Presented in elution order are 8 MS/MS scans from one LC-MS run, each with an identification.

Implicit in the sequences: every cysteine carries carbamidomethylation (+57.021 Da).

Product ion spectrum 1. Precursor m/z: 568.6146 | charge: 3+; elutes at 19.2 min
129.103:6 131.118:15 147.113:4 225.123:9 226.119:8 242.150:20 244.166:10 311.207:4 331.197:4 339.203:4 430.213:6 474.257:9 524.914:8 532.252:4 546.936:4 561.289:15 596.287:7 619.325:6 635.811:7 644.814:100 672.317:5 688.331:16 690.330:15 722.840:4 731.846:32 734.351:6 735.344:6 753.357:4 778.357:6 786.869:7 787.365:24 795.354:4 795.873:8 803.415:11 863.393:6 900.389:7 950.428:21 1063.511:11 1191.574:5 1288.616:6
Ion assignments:
147.113  y(1)
244.166  y(2)
331.197  y(3)
619.325  y(5)
734.351  y(6)
863.393  y(7)
950.428  y(8)
1063.511  y(9)
1191.574  y(11)
596.287  y(11)²⁺
1288.616  y(12)
644.814  y(12)²⁺
688.331  y(13)²⁺
731.846  y(14)²⁺
795.873  y(15)²⁺
242.150  b(2)
129.103  y(1)-H2O
635.811  y(12)-H2O²⁺
722.840  y(14)-H2O²⁺
786.869  y(15)-H2O²⁺
787.365  y(15)-NH3²⁺
225.123  b(2)-NH3
226.119  int. PGA
339.203  int. PGAL
Match: IQSSPGALSEDKCSPK
Posterior probability: 99%
Runners-up: -

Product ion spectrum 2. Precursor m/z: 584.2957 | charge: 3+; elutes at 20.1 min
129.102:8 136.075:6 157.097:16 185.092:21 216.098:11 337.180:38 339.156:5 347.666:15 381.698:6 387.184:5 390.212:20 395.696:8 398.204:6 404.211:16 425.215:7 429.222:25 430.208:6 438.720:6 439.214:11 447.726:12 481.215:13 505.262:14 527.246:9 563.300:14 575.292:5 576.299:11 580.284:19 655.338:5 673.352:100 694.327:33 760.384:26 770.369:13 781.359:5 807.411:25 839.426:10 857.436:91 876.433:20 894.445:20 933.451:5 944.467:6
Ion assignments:
404.211  y(3)
505.262  y(4)
576.299  y(5)
673.352  y(6)
337.180  y(6)²⁺
760.384  y(7)
857.436  y(8)
429.222  y(8)²⁺
944.467  y(9)
216.098  b(2)
481.215  b(4)
580.284  b(5)
694.327  b(6)
347.666  b(6)²⁺
807.411  b(7)
894.445  b(8)
447.726  b(8)²⁺
129.102  y(1)-H2O
387.184  y(3)-NH3
655.338  y(6)-H2O
839.426  y(8)-H2O
339.156  b(6)-NH3²⁺
395.696  b(7)-NH3²⁺
876.433  b(8)-H2O
438.720  b(8)-H2O²⁺
439.214  b(8)-NH3²⁺
157.097  int. SP-CO
185.092  int. SP
398.204  int. PATQ
527.246  int. PATQE
Match: SQQHVNLSPSPATQEK
Posterior probability: 99%
Runners-up: -

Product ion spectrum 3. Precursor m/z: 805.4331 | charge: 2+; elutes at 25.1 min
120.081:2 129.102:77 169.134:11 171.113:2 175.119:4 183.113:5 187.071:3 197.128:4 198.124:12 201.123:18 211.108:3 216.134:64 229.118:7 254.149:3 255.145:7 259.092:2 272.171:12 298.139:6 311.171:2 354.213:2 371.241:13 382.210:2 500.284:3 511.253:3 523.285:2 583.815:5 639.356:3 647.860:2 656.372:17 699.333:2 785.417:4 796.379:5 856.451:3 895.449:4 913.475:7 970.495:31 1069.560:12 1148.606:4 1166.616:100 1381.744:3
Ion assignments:
175.119  y(1)
272.171  y(2)
371.241  y(3)
500.284  y(4)
656.372  y(6)
785.417  y(7)
856.451  y(8)
913.475  y(9)
970.495  y(10)
1069.560  y(11)
1166.616  y(12)
583.815  y(12)²⁺
647.860  y(13)²⁺
1381.744  y(14)
229.118  b(2)
255.145  y(2)-NH3
354.213  y(3)-NH3
1148.606  y(12)-H2O
211.108  b(2)-H2O
298.139  b(3)-H2O
523.285  b(5)-H2O
201.123  a(2)
169.134  int. PV-CO
187.071  int. EG
197.128  int. PV
198.124  int. SK-H2O
216.134  int. SK
254.149  int. PVG
311.171  int. PVGG
382.210  int. PVGGA
511.253  int. PVGGAE
Match: EVSKPVGGAEGVEVPR
Posterior probability: 99%
Runners-up: -

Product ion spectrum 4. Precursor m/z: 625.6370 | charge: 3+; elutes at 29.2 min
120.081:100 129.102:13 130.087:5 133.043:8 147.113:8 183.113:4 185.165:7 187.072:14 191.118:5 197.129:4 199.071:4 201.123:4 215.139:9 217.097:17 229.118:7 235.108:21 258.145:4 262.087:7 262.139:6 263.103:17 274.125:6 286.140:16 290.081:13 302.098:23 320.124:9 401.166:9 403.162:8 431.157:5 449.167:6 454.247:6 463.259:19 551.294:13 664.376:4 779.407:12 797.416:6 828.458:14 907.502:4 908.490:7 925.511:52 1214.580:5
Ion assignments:
147.113  y(1)
262.139  y(2)
828.458  y(7)
925.511  y(8)
463.259  y(8)²⁺
1214.580  y(10)
263.103  b(2)
320.124  b(3)
449.167  b(4)
129.102  y(1)-H2O
130.087  y(1)-NH3
907.502  y(8)-H2O
908.490  y(8)-NH3
431.157  b(4)-H2O
235.108  a(2)
187.072  int. GE
201.123  int. EV-CO
229.118  int. EV
262.087  int. CE-CO
274.125  int. IC
286.140  int. GEV
290.081  int. CE
302.098  int. DGE
401.166  int. DGEV
403.162  int. ICE
551.294  int. PPNNK
664.376  int. PPNNKL
120.081  immonium F
133.043  immonium C(cam)
Match: FDGEVICEPPNNKLDK
Posterior probability: 99%
Runners-up: -

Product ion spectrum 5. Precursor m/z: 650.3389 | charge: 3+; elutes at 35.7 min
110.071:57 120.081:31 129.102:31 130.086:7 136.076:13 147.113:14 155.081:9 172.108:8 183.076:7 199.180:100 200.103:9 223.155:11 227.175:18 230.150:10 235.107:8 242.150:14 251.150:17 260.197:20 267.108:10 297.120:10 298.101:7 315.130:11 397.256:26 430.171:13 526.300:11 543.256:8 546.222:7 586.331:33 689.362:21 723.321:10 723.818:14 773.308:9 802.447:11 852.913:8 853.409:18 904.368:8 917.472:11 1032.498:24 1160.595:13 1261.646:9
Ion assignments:
147.113  y(1)
260.197  y(2)
397.256  y(3)
526.300  y(4)
689.362  y(5)
802.447  y(6)
917.472  y(7)
1032.498  y(8)
1160.595  y(9)
1261.646  y(10)
227.175  b(2)
129.102  y(1)-H2O
130.086  y(1)-NH3
852.913  y(14)-H2O²⁺
853.409  y(14)-NH3²⁺
199.180  a(2)
172.108  int. QA-CO
200.103  int. QA
223.155  int. HI-CO
230.150  int. TK
242.150  int. IQ
251.150  int. HI
267.108  int. EH
315.130  int. QAD
430.171  int. YEH
543.256  int. IYEH
110.071  immonium H
120.081  immonium F
136.076  immonium Y
Match: IIQADFTKDDIYEHIK
Posterior probability: 99%
Runners-up: -

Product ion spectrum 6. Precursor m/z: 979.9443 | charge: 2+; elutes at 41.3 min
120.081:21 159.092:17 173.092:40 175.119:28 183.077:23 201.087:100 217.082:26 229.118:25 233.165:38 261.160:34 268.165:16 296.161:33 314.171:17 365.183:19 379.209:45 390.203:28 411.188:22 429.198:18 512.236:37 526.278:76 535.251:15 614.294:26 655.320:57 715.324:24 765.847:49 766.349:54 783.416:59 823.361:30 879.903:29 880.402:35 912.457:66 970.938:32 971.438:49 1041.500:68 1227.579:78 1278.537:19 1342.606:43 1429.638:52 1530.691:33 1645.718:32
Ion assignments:
175.119  y(1)
379.209  y(3)
526.278  y(4)
655.320  y(5)
783.416  y(6)
912.457  y(7)
1041.500  y(8)
1227.579  y(9)
614.294  y(9)²⁺
1342.606  y(10)
1429.638  y(11)
715.324  y(11)²⁺
1530.691  y(12)
765.847  y(12)²⁺
1645.718  y(13)
823.361  y(13)²⁺
879.903  y(14)²⁺
201.087  b(2)
314.171  b(3)
429.198  b(4)
183.077  b(2)-H2O
296.161  b(3)-H2O
411.188  b(4)-H2O
512.236  b(5)-H2O
173.092  a(2)
970.938  precursor-H2O²⁺
971.438  precursor-NH3²⁺
217.082  int. DT
229.118  int. LD
120.081  immonium F
159.092  immonium W
766.349  y(12)²⁺ iso1
880.402  y(14)²⁺ iso1
Match: EALDTSDWEEKEFGFR
Posterior probability: 99%
Runners-up: -

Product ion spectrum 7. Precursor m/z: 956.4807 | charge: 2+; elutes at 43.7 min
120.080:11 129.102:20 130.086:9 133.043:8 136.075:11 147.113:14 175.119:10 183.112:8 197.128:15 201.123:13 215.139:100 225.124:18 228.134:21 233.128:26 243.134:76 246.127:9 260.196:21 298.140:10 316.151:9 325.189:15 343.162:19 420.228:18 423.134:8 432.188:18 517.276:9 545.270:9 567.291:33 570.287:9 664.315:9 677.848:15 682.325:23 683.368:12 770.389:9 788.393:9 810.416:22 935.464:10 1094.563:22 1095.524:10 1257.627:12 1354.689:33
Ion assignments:
147.113  y(1)
260.196  y(2)
420.228  y(3)
567.291  y(4)
682.325  y(5)
810.416  y(6)
1094.563  y(9)
1257.627  y(10)
1354.689  y(11)
677.848  y(11)²⁺
243.134  b(2)
129.102  y(1)-H2O
130.086  y(1)-NH3
664.315  y(5)-H2O
225.124  b(2)-H2O
215.139  a(2)
183.112  int. IS-H2O
201.123  int. IS
228.134  int. NL
298.140  int. ISD-H2O
316.151  int. ISD
423.134  int. DFC
432.188  int. PYGN
545.270  int. PYGNL
120.080  immonium F
133.043  immonium C(cam)
136.075  immonium Y
Match: ELISDPYGNLKDFCLK
Posterior probability: 99%
Runners-up: -

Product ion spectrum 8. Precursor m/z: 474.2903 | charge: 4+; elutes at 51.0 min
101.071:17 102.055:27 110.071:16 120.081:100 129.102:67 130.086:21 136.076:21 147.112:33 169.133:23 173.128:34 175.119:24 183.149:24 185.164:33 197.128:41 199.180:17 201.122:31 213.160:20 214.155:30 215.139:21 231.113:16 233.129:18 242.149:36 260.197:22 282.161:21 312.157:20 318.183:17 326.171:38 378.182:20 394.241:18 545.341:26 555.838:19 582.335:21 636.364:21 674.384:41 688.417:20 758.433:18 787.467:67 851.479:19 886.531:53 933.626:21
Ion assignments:
147.112  y(1)
545.341  y(4)
674.384  y(5)
787.467  y(6)
394.241  y(6)²⁺
886.531  y(7)
129.102  y(1)-H2O
130.086  y(1)-NH3
555.838  y(9)-NH3²⁺
636.364  b(6)-H2O
326.171  int. PVE
101.071  immonium Q
102.055  immonium E
Match: KLPVESIQIVLEELRK
Posterior probability: 90%
Runners-up: -

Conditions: Sample conditions: run type: standard. Which fragmentation method? HCD. Material: synthetic peptides.